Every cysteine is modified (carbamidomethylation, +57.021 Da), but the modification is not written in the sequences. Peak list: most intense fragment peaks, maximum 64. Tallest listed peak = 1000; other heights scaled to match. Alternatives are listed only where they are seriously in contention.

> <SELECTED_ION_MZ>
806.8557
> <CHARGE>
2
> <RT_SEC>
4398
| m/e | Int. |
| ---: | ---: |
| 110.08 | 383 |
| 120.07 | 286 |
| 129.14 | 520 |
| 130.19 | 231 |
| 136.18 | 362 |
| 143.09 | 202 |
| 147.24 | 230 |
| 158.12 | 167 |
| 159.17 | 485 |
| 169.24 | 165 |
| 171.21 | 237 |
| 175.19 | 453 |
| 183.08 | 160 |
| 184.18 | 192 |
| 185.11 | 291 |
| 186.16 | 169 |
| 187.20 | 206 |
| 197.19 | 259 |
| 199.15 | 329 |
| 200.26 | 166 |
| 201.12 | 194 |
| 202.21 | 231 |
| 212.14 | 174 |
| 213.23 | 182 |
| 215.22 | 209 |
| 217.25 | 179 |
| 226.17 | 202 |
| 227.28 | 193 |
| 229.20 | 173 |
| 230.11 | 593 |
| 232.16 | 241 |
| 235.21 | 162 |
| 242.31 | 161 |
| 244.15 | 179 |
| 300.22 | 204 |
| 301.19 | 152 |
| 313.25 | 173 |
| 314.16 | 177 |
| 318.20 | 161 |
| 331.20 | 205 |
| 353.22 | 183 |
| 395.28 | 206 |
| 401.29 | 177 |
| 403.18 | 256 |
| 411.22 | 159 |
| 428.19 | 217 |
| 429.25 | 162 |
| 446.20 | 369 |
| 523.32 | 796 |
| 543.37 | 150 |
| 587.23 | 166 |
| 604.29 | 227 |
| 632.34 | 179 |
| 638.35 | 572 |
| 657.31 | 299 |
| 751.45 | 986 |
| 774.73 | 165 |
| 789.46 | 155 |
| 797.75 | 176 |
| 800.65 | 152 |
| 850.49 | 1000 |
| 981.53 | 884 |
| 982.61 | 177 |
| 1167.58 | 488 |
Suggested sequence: NDTDWMVLDQYGR, probability 99%
Modified residues: none
Elemental formula: C69H101N19O24S
Monoisotopic mass: 1611.6988 Da
Backbone bonds with an ion: 11 of 12
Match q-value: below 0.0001
Species: Salmonella phage
Neutral mass: 1611.697 Da
Peak annotations:
136.18 → immonium Y
158.12 → y1-17
159.17 → immonium W
175.19 → y1
202.21 → a2
212.14 → b2-18
230.11 → b2
232.16 → y2
313.25 → b3-18
314.16 → b3-17
331.20 → b3
395.28 → y3
428.19 → b4-18
446.20 → b4
523.32 → y4
604.29 → a5
632.34 → b5
638.35 → y5
751.45 → y6
797.75 → p-18(2+)
850.49 → y7
981.53 → y8
982.61 → y8 M+1
1167.58 → y9

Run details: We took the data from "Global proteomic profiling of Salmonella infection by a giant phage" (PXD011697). Material from Salmonella phage SPN3US was analysed. The digesting enzyme was trypsin. Recorded on Orbitrap Fusion Lumos. The fragment scans are low resolution (about ±0.5 m/z).